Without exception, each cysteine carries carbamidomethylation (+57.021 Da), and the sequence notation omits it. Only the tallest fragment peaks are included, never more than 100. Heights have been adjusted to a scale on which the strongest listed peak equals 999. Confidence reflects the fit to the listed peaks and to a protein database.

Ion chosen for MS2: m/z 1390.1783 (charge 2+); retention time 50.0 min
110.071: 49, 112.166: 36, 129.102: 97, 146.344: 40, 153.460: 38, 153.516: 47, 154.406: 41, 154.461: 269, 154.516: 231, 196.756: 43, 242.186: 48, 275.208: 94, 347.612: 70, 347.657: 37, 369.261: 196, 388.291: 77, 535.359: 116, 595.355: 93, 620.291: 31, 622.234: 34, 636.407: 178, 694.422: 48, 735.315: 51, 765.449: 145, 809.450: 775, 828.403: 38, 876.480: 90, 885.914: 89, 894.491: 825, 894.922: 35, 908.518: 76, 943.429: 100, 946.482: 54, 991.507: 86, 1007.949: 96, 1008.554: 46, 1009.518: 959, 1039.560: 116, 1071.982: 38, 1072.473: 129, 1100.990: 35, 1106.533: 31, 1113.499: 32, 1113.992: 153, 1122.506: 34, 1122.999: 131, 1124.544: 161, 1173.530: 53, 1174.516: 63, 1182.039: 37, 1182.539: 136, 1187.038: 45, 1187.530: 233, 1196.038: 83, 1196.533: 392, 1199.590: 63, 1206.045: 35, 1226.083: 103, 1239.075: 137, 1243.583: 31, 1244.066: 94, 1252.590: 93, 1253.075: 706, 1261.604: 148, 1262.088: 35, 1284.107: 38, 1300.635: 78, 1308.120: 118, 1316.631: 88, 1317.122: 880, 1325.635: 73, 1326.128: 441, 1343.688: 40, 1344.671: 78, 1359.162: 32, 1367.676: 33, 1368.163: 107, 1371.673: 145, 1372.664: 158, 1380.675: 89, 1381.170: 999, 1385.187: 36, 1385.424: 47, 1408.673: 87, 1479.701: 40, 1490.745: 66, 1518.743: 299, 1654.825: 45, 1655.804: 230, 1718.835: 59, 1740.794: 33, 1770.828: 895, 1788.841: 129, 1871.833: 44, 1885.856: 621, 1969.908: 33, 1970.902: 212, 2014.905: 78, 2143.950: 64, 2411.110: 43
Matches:
#1 LVRPEVDVMCTAFHDN[Deamidated]EETFLKK - 99%
PTMs: deamidation on N16
Formula: C122H191N31O39S2
Cleavages seen: 20 of 22
Protein's organism: Homo sapiens
Observed mass: 2778.342 Da
Residues the ladder does not order: L1-V2, P4-E5
Peaks accounted for:
* 110.071 = H immonium
* 129.102 = y1-H2O
* 242.186 = LK internal
* 275.208 = y2
* 369.261 = b3
* 388.291 = y3
* 535.359 = y4
* 595.355 = b5
* 636.407 = y5
* 694.422 = b6
* 765.449 = y6
* 809.450 = b7
* 828.403 = b14++
* 876.480 = y7-H2O
* 885.914 = b15++
* 894.491 = y7
* 908.518 = b8
* 943.429 = b16++
* 991.507 = y8-H2O
* 1007.949 = b17++
* 1009.518 = y8
* 1039.560 = b9
* 1072.473 = b18++
* 1106.533 = y9-H2O
* 1113.992 = b19-H2O++
* 1122.999 = b19++
* 1124.544 = y9
* 1187.530 = b20-H2O++
* 1196.533 = b20++
* 1199.590 = b10
* 1206.045 = y20++
* 1243.583 = y10-H2O
* 1244.066 = b21-H2O++
* 1253.075 = b21++
* 1261.604 = y10
* 1284.107 = y21++
* 1300.635 = b11
* 1308.120 = b22-H2O++
* 1317.122 = b22++
* 1343.688 = a12
* 1371.673 = b12
* 1381.170 = p-H2O++
* 1408.673 = y11
* 1479.701 = y12
* 1490.745 = a13
* 1518.743 = b13
* 1655.804 = b14
* 1740.794 = y14
* 1770.828 = b15
* 1871.833 = y15
* 1885.856 = b16
* 1970.902 = y16
* 2014.905 = b17
* 2143.950 = b18

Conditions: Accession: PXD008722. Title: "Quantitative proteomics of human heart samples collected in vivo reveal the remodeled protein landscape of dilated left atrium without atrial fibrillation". Sampled organism(s): Homo sapiens. Conditions of this sample: material: right atrium biopsy; clinical group: mitral valve regurgitation; fraction: 4. The peptides come from proteins digested with trypsin. The fragmentation method was HCD, and the measurements were made on Q Exactive.